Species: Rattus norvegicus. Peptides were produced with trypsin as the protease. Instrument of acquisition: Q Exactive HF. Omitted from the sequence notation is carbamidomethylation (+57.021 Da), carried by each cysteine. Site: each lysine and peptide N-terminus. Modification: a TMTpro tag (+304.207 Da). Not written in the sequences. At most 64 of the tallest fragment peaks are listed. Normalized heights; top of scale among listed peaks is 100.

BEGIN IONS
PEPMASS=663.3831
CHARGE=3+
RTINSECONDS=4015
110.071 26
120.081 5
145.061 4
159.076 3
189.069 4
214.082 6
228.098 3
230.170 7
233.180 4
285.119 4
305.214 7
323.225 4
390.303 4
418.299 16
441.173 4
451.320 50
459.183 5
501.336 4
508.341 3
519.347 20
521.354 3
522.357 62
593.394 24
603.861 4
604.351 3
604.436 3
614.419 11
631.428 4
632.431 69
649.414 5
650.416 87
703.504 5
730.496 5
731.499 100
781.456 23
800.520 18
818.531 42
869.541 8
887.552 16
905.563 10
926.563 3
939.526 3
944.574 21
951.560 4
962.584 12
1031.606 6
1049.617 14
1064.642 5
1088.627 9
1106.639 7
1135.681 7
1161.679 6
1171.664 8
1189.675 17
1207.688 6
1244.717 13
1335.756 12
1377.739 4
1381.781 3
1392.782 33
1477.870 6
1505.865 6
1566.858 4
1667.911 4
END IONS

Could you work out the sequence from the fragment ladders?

Precursor (3+) at m/z 663.3831: neutral mass 1987.127 Da.

y-ion ladder, read starting at the C-terminus, from H2O plus a proton (19.018):
y1 451.320: +432.302 = K(+304.21)
y2 522.357: +71.037 = A
y3 593.394: +71.037 = A
y4 650.416: +57.022 = G
y5 781.456: +131.040 = M
y7 939.526: +158.070 = a mass that would fit A + S, or G + T
From the last y ion to the whole peptide (MH+): 1048.61 = a gap, not read here

b ions: N-terminus first, starting mass one proton (1.007):
b1 418.299: +417.292 = L/I with the terminal +304.21
b2 519.347: +101.048 = T
b3 632.431: +113.084 = L/I
b4 731.499: +99.068 = V
b5 818.531: +87.032 = S
b6 905.563: +87.032 = S
b7 962.584: +57.021 = G
b8 1049.617: +87.033 = S
b9 1106.639: +57.022 = G
b10 1207.688: +101.049 = T

The peptide that matches is ITLVSSGSGTMGAAK, with a calculated mass of 1987.127 Da. These steps cannot tell L from I.

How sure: near certain
Assignments: 731.499 b4, 650.416 y4, 632.431 b3, 522.357 y2, 451.320 y1, 818.531 b5, 593.394 y3, 781.456 y5, 944.574 b7-H2O, 519.347 b2, 800.520 b5-H2O, 1189.675 b10-H2O, 418.299 b1, 887.552 b6-H2O, 1049.617 b8, 962.584 b7, 614.419 b3-H2O, 905.563 b6, 1088.627 b9-H2O, 305.214 whole tag, 1106.639 b9, 1031.606 b8-H2O, 1207.688 b10, 703.504 a4, 145.061 int(SG), 1377.739 b12-H2O, 501.336 b2-H2O, 390.303 a1, 189.069 int(MG), 939.526 y7, 604.436 a3, 159.076 int(GT)